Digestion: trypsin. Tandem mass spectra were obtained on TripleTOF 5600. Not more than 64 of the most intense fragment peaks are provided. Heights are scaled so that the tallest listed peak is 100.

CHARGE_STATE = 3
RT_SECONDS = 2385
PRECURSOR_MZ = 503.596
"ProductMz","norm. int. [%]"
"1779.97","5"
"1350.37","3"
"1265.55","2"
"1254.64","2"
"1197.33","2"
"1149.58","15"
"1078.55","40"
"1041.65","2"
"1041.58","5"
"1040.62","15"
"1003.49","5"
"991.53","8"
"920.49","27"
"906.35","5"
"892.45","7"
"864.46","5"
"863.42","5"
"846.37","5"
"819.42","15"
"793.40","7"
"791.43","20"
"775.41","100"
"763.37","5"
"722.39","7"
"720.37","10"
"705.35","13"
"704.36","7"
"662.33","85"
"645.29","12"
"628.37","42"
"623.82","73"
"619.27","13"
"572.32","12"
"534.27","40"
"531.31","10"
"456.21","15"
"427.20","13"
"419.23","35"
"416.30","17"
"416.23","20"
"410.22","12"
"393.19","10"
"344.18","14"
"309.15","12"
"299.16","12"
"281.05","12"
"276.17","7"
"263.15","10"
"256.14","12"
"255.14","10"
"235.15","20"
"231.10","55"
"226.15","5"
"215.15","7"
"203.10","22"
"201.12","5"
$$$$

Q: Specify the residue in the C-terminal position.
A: K, that is, lysine.

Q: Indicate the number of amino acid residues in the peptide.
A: 13 amino acid residues.

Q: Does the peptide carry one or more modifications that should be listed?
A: No, none to report.

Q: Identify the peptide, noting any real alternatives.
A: VYPASAEYPDLRK
Probability correct: 99%

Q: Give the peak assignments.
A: 235.15 [a2], 416.30 [y3], 456.21 [int(PASAE)], 619.27 [int(PASAEY)], 623.82 [y11^2], 628.37 [y5], 705.35 [y12^2], 791.43 [y6], 920.49 [y7], 991.53 [y8], 1078.55 [y9], 1149.58 [y10]

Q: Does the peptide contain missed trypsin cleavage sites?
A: 1, after R12.

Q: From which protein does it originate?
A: Creatine kinase U-type, mitochondrial (GSONMT00081662001, A0A060W008), residues 46 to 58; number of other genes with the same peptide: 1.